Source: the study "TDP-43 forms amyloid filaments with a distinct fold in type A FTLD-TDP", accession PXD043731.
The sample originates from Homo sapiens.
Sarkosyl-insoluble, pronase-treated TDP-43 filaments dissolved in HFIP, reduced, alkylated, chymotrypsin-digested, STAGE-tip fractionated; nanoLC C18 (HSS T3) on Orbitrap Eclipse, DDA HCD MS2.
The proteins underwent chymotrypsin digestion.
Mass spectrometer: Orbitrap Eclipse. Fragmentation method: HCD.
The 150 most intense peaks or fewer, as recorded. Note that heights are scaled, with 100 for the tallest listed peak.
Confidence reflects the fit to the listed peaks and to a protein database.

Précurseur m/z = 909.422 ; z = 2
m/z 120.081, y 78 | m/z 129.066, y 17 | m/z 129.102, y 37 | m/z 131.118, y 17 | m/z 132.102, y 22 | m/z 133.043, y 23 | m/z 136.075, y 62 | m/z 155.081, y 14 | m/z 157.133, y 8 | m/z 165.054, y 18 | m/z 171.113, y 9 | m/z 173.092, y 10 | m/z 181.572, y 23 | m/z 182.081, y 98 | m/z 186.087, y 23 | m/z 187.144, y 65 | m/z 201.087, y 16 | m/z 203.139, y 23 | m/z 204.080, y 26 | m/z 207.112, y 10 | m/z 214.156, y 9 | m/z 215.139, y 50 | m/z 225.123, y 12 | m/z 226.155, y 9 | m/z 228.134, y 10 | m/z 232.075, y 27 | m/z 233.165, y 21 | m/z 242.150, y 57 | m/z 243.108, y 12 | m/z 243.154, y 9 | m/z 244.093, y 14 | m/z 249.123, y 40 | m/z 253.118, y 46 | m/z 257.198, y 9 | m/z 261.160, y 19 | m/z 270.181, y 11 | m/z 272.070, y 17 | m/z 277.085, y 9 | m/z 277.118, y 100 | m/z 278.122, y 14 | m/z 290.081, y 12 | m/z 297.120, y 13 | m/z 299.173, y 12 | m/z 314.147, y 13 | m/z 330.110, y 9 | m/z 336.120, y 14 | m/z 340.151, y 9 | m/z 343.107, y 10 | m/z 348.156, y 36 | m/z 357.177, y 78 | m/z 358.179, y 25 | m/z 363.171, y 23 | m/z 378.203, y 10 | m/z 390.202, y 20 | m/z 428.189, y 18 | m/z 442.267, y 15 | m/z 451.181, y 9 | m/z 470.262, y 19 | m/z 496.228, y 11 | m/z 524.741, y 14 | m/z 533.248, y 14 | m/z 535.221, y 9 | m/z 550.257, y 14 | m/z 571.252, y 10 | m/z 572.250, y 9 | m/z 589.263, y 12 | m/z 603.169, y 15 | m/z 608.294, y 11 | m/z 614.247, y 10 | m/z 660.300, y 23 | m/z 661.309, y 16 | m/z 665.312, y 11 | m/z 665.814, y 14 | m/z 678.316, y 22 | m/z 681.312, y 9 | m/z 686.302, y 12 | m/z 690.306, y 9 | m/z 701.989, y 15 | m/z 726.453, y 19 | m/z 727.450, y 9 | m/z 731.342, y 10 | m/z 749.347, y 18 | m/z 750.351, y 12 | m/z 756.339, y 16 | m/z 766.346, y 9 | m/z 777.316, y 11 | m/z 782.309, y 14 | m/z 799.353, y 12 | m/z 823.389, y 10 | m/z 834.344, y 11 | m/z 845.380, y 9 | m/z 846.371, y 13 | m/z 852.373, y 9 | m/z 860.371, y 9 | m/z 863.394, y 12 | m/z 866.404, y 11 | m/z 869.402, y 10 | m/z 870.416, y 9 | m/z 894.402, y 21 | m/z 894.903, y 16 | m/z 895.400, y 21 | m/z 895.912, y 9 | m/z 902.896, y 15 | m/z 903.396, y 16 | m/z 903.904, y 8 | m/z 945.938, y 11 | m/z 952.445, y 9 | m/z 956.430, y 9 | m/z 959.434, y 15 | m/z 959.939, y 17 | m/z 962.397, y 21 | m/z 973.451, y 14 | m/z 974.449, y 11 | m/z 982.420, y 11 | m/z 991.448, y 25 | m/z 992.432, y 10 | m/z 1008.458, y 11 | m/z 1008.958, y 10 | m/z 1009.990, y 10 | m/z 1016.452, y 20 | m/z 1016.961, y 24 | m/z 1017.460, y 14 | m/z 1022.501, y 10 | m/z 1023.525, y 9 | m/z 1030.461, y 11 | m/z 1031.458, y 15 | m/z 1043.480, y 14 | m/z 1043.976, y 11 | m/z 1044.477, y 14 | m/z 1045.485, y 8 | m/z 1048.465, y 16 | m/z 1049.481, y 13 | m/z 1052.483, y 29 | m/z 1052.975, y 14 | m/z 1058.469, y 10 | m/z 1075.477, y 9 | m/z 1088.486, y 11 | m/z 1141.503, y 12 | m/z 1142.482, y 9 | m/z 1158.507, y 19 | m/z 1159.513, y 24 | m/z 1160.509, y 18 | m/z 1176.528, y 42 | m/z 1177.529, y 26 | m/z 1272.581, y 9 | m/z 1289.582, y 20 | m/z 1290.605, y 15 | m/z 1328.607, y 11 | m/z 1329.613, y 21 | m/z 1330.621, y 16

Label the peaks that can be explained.
y1 +Y 182.08, y2 +A 253.12, b2 +TL 215.14, b3 +Y 378.20, b5 +GD 550.26, b7 +GA 678.32, b8 +A 749.35, b9 +N 863.39, b10 +Q 991.45, b11 +G 1048.47, b12 +Q 1176.53, b6-H2O 589.26, b7-H2O 660.30, b8-H2O 731.34, b9-H2O 845.38, b9-NH3 846.37, b11-H2O 1030.46, b12-H2O 1158.51, b13-NH3 1272.58, a2 187.14, internal-DGA 244.09, internal-GQI 299.17, internal-ANQ 314.15, internal-YGD 336.12, internal-FEA 348.16, internal-IFE 390.20, internal-NQGQ 428.19, immonium F 120.08, immonium Y 136.08, b7-H2O M+1 661.31, b8 M+1 750.35, b12-H2O M+1 1159.51, b12-H2O M+2 1160.51, b12 M+1 1177.53

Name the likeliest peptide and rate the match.
TLYGDGAANQGQIFEAY
Estimated probability: 0.99
Another precursor seems to contribute: LQDIKKPDC[+57.0215]DDWESGLNAM[+15.9949]EC[+57.0215]AL (3+), giving y1 132.10, y2 203.14, b2 242.15, b3 357.18, y3 363.17, b4 470.26, b6 726.45, b11 1328.61